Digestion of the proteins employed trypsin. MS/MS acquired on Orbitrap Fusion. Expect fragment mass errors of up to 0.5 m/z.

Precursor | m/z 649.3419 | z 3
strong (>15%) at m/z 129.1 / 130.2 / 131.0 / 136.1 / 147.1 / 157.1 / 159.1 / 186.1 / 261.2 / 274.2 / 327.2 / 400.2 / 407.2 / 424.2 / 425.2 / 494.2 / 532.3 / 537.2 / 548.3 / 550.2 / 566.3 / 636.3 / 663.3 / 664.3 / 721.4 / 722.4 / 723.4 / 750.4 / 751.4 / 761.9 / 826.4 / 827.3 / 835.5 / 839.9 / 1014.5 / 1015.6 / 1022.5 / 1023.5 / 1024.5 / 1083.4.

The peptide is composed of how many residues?
Its length is 16 residues.

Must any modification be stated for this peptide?
Negative.

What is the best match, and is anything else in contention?
ANLNHLYQELNVIYNK, probability 99%

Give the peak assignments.
147.1 [y1], 261.2 [y2], 131.0 [y2++], 424.2 [y3], 537.2 [y4], 636.3 [y5], 750.4 [y6], 186.1 [b2], 550.2 [b5], 663.3 [b6], 826.4 [b7], 1083.4 [b9], 761.9 [b13++], 129.1 [y1-H2O], 407.2 [y3-NH3], 532.3 [b5-H2O], 136.1 [imm. Y], 425.2 [y3 isotope]

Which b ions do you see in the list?
b2, b5, b6, b7, b9 and b13.

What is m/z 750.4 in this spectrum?
m/z 750.4 is assigned as y6, that is, the last 6 residues (NVIYNK), charge 1+.

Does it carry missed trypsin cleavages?
No.

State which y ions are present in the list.
y1, y2, y3, y4, y5 and y6.